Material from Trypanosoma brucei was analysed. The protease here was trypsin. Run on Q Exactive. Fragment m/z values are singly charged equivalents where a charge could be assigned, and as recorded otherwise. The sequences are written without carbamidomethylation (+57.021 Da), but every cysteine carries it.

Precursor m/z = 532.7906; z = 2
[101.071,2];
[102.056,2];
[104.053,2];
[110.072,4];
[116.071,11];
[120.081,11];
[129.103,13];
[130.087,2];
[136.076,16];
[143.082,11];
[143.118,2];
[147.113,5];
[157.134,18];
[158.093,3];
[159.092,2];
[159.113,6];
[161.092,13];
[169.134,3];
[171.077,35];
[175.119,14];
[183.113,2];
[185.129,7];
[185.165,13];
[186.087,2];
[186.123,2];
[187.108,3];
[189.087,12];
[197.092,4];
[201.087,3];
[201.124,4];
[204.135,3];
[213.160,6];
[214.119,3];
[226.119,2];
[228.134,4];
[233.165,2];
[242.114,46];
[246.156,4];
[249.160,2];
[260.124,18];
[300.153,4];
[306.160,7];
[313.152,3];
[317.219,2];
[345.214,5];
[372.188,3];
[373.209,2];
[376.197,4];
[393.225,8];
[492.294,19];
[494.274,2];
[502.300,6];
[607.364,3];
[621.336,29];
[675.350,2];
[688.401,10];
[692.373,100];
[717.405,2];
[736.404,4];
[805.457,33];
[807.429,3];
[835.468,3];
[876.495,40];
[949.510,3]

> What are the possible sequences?
STAIAEVFAR
Confidence in the match: very strong
Not ruled out: none

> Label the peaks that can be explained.
ion	m/z
E immonium	102.06
F immonium	120.08
int AI-CO	157.13
y1-NH3	158.09
a2	161.09
b2-H2O	171.08
y1	175.12
int AI	185.13
b2	189.09
int AE	201.09
b3-H2O	242.11
y2	246.16
b3	260.12
int AEV	300.15
a4	345.21
b4	373.21
y3-NH3	376.20
y3	393.23
y4	492.29
y5	621.34
y6-NH3	675.35
y6	692.37
y7	805.46
y8	876.50

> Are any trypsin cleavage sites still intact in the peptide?
None.